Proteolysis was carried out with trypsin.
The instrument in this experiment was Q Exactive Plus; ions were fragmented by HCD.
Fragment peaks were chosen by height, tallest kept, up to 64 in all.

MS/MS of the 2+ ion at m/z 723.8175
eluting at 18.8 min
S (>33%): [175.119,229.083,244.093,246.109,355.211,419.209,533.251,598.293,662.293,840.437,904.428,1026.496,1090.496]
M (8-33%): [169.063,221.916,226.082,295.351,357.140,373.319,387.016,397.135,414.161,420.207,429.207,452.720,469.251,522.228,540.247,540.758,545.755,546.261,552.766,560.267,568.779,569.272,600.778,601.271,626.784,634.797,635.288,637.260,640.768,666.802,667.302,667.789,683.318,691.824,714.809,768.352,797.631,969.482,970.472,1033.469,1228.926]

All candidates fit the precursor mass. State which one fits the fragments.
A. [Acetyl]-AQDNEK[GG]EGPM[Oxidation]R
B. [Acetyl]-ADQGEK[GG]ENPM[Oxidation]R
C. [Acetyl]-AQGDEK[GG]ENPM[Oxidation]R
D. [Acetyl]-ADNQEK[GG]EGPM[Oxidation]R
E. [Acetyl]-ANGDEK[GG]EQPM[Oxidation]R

Which one? B, [Acetyl]-ADQGEK[GG]ENPM[Oxidation]R.

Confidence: almost certain
Fragment annotation:
175.119  y1
229.083  b2
244.093  int(DQ)
355.211  y3-64
357.140  b3
397.135  b4-17
414.161  b4
419.209  y3
429.207  int(GEK[GG])
452.720  y6^2+
469.251  y4-64
533.251  y4
545.755  y8^2+
546.261  y8^2+ isotope
598.293  y5-64
600.778  y9-18^2+
601.271  y9-17^2+
662.293  y5
667.302  y10^2+
691.824  precursor-64^2+
714.809  precursor-18^2+
840.437  y6-64
904.428  y6
969.482  y7-64
1026.496  y8-64
1033.469  y7
1090.496  y8